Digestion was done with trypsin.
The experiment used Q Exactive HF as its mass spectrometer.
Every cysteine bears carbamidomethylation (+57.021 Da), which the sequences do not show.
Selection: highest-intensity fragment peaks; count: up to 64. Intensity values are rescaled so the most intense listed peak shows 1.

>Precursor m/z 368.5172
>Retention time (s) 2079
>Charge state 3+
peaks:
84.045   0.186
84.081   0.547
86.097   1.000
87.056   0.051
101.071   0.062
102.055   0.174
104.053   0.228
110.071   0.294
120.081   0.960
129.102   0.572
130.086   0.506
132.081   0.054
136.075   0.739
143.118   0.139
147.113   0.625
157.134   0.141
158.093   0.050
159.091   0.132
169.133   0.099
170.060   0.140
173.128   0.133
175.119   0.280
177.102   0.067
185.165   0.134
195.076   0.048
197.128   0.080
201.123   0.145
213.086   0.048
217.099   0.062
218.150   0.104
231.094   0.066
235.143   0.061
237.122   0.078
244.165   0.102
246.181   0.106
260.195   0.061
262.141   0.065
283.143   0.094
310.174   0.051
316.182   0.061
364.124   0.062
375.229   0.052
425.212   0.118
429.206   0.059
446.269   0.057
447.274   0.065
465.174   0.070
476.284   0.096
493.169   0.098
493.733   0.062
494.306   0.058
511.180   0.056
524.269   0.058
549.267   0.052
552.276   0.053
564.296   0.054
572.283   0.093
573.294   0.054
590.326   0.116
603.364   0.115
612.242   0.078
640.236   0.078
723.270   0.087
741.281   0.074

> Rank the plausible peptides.
VEEDHFTVK (prob. 0.98)

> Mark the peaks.
120.081: immonium F, 147.113: y1, 129.102: y1-H2O, 84.081: immonium K-NH3, 130.086: y1-NH3, 110.071: immonium H, 84.045: immonium E-H2O, 102.055: immonium E, 201.123: a2, 246.181: y2, 476.284: y4-H2O, 493.733: y8-H2O^2+, 316.182: y5^2+, 429.206: y7-H2O^2+, 494.306: y4, 511.180: int(EEDH), 552.276: precursor^2+

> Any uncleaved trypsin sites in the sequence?
Count: 0.

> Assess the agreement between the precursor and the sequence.
Calc. m/z 368.5171, error +0.3 ppm.

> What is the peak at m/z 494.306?
m/z 494.306 represents y4, namely the last 4 residues (FTVK), charge 1+.

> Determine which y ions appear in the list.
y1, y2, y4 and y5.